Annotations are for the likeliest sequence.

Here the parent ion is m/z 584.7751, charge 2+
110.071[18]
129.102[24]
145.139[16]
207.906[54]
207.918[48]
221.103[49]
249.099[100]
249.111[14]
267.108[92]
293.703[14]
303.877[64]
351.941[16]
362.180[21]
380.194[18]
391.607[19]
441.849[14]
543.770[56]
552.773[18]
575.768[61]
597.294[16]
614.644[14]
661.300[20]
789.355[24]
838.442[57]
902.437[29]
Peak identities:
- 661.300: y5
- 789.355: y6
- 902.437: y7
- 267.108: b2
- 380.194: b3
- 129.102: y1-H2O
- 597.294: y5-CH4SO
- 838.442: y7-CH4SO
- 249.099: b2-H2O
- 362.180: b3-H2O
- 552.773: precursor-CH4SO++
- 575.768: precursor-H2O++
- 110.071: imm H
Call: EHLQHM(ox)TEK (40%)

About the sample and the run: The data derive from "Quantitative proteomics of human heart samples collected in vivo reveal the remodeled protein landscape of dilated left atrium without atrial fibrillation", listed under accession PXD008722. The sample was taken from Homo sapiens. Conditions of this sample: material: right atrium biopsy; clinical group: mitral valve regurgitation; fraction: 11. The sample was digested using trypsin. The instrument in this experiment was Q Exactive; ions were fragmented by HCD.